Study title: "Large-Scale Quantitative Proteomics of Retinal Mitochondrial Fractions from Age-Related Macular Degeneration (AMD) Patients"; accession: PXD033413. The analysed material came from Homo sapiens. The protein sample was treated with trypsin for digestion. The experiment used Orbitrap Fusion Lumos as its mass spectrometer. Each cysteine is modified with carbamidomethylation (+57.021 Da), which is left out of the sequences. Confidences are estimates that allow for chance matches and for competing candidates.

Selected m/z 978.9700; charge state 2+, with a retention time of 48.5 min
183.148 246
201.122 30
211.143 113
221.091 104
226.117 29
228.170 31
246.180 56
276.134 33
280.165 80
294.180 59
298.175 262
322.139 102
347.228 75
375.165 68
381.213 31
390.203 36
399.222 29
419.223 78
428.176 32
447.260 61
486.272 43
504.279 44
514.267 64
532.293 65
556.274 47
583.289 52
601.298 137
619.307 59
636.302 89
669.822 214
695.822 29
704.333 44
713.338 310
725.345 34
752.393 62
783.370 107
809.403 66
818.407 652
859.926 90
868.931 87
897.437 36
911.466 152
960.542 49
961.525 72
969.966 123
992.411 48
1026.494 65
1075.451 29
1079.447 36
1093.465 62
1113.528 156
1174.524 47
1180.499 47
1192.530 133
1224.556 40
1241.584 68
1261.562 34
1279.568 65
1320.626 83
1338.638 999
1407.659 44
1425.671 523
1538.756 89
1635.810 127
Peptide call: YGTPISPQSDKFCETVK
Certainty: 0.99
Competing matches: none close
Modifications: only the fixed ones
Elemental formula: C86H133N21O29S
Intensity explained: 81%
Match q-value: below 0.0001
Neutral mass: 1955.925 Da
Order not fixed by the main ion series: C13-E14, V16-K17
Peak identities: 246.18 is y2 | 347.23 is y3 | 636.30 is y5 | 783.37 is y6 | 911.47 is y7 | 1026.49 is y8 | 1113.53 is y9 | 1241.58 is y10 | 1338.64 is y11 | 669.82 is y11++ | 1425.67 is y12 | 713.34 is y12++ | 1538.76 is y13 | 1635.81 is y14 | 818.41 is y14++ | 868.93 is y15++ | 897.44 is y16++ | 221.09 is b2 | 322.14 is b3 | 619.31 is b6 | 228.17 is y2-H2O | 1224.56 is y10-NH3 | 1320.63 is y11-H2O | 1407.66 is y12-H2O | 704.33 is y12-H2O++ | 809.40 is y14-H2O++ | 859.93 is y15-H2O++ | 514.27 is b5-H2O | 601.30 is b6-H2O | 969.97 is p-H2O++ | 183.15 is int PI-CO | 201.12 is int IS | 211.14 is int PI | 226.12 is int PQ | 280.17 is int PIS-H2O | 298.18 is int PIS | 399.22 is int TPIS | 428.18 is int PQSD | 556.27 is int PQSDK